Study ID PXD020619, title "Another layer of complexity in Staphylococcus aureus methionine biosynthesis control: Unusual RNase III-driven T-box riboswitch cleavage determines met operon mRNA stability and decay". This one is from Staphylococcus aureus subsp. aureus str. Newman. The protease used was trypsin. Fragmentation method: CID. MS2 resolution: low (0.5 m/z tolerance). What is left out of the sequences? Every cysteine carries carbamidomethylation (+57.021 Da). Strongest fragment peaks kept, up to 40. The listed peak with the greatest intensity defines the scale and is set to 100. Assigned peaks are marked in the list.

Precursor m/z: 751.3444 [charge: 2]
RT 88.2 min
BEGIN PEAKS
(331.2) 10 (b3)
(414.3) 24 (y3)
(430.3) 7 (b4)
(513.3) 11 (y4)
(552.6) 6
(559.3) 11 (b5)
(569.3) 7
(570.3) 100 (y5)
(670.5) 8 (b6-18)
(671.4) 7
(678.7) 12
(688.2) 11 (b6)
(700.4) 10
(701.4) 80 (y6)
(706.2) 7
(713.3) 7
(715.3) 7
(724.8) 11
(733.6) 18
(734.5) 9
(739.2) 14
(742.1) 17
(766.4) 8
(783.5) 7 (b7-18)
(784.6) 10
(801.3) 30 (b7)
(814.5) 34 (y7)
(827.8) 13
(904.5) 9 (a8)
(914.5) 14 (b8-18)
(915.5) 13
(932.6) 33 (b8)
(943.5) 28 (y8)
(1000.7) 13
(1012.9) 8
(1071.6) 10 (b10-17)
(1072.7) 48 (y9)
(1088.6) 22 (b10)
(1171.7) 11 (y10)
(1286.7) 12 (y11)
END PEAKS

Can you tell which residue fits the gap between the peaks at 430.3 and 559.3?
Gap: 129.0 | Match: glutamate (E) | Residue mass: 129.0

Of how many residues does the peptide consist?
Residues: 13.

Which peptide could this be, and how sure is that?
TNDVEEIMGVNDR[+10.0083]
Certainty: 0.99

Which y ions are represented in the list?
y3, y4, y5, y6, y7, y8, y9, y10 and y11.